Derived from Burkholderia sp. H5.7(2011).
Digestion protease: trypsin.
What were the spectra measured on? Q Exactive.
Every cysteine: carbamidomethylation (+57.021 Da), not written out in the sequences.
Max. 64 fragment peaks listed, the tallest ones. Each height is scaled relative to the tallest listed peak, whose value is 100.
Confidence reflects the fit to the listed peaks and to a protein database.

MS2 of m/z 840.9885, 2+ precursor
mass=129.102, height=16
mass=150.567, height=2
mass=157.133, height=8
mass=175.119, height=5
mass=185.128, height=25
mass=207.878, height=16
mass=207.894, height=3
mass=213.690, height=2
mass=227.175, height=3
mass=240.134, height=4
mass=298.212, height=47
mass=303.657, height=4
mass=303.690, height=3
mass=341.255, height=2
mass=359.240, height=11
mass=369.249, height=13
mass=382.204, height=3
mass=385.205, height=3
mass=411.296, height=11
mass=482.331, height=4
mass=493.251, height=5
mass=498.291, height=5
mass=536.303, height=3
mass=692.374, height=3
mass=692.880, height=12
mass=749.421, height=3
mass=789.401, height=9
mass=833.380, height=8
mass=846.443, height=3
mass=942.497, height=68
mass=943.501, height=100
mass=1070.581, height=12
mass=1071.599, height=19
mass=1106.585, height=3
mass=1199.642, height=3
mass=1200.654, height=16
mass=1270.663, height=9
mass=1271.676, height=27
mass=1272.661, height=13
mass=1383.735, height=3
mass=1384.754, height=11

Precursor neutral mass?
That works out to 1679.962 Da: (m/z − 1.00728) × 2.

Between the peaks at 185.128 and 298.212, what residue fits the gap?
gap=113.084; residue=leucine or isoleucine (L/I); residue mass=113.084

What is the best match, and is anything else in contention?
ALIIAEKPSVANDIAR
Certainty: secure
Runners-up: nothing close

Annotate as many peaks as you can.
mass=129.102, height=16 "n/a"
mass=150.567, height=2 "n/a"
mass=157.133, height=8 "a2"
mass=175.119, height=5 "y1"
mass=185.128, height=25 "b2"
mass=207.878, height=16 "n/a"
mass=207.894, height=3 "n/a"
mass=213.690, height=2 "n/a"
mass=227.175, height=3 "int. LI"
mass=240.134, height=4 "n/a"
mass=298.212, height=47 "b3"
mass=303.657, height=4 "n/a"
mass=303.690, height=3 "n/a"
mass=341.255, height=2 "n/a"
mass=359.240, height=11 "y3"
mass=369.249, height=13 "n/a"
mass=382.204, height=3 "n/a"
mass=385.205, height=3 "n/a"
mass=411.296, height=11 "b4"
mass=482.331, height=4 "b5"
mass=493.251, height=5 "n/a"
mass=498.291, height=5 "n/a"
mass=536.303, height=3 "n/a"
mass=692.374, height=3 "y13++"
mass=692.880, height=12 "n/a"
mass=749.421, height=3 "n/a"
mass=789.401, height=9 "n/a"
mass=833.380, height=8 "n/a"
mass=846.443, height=3 "n/a"
mass=942.497, height=68 "y9"
mass=943.501, height=100 "n/a"
mass=1070.581, height=12 "y10"
mass=1071.599, height=19 "n/a"
mass=1106.585, height=3 "n/a"
mass=1199.642, height=3 "y11"
mass=1200.654, height=16 "n/a"
mass=1270.663, height=9 "y12"
mass=1271.676, height=27 "n/a"
mass=1272.661, height=13 "n/a"
mass=1383.735, height=3 "y13"
mass=1384.754, height=11 "n/a"